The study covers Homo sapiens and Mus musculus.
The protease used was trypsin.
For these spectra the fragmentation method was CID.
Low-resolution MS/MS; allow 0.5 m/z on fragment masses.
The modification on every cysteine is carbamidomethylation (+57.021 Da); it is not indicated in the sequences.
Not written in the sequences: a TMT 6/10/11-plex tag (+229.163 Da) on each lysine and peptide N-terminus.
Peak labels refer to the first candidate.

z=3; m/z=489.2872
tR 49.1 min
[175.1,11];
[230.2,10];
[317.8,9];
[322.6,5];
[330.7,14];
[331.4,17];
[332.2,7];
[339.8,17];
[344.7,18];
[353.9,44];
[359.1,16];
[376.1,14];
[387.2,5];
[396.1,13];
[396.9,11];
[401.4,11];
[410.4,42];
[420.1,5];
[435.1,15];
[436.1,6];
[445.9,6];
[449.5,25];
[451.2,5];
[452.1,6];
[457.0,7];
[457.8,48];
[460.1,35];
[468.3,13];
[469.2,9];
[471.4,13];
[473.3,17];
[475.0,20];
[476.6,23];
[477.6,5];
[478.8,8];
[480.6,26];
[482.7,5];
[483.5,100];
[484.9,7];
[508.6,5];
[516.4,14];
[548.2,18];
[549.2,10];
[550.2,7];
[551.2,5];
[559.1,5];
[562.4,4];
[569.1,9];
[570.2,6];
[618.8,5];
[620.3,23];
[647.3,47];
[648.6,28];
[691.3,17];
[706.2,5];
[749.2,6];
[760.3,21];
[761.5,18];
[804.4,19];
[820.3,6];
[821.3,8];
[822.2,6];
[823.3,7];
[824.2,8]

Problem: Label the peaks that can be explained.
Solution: 483.5 (p-H2O³⁺), 647.3 (y5), 353.9 (b4²⁺), 410.4 (b5²⁺), 460.1 (b6²⁺), 449.5 (y7²⁺), 760.3 (y6), 344.7 (b7³⁺ or b4-H2O²⁺), 548.2 (y4), 435.1 (y3), 516.4 (b7²⁺), 468.3 (b2), 401.4 (b5-H2O²⁺), 175.1 (y1), 569.1 (b3), 706.2 (b4)

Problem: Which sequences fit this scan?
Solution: THTHIVIPYR (secure, 99%)

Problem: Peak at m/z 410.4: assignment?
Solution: m/z 410.4 corresponds to b5²⁺, i.e. the first 5 residues (THTHI), charge 2+.

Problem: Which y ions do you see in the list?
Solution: y1, y3, y4, y5, y6 and y7.

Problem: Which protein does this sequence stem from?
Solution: Amyloid-beta precursor protein (App, P12023, Mus musculus), residues 107 to 116.